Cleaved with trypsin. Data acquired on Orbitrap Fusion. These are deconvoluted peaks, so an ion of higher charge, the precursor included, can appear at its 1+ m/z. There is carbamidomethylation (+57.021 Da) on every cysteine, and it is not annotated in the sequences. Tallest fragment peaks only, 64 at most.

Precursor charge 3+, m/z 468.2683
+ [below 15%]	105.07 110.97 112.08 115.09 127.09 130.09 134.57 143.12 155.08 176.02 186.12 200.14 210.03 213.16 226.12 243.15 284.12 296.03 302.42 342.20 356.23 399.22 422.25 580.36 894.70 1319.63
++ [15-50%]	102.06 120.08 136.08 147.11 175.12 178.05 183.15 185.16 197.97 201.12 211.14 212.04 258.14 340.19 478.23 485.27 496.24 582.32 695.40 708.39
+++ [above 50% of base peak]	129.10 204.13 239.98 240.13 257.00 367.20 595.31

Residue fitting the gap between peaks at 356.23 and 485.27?
Gap 129.04: glutamate (E), residue mass 129.04.

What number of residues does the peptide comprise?
The peptide is 12 residues long.

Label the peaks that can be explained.
102.06	imm E
129.10	y1-H2O
130.09	y1-NH3
136.08	imm Y
147.11	y1
186.12	y2-H2O
200.14	a2
204.13	y2
340.19	EPL internal
342.20	LVE internal
356.23	b3
367.20	y3
478.23	y4-H2O
485.27	b4
496.24	y4
582.32	b5
595.31	y5
695.40	b6
708.39	y6

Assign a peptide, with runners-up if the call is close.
{"LNKEPLLVEYGK": "99%"}

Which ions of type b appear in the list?
b3, b4, b5 and b6.

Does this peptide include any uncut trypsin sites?
Missed after K3; count 1.

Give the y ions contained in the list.
y1, y2, y3, y4, y5 and y6.

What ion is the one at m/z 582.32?
The peak at m/z 582.32 belongs to b5, i.e. the first 5 residues (LNKEP), charge 1+.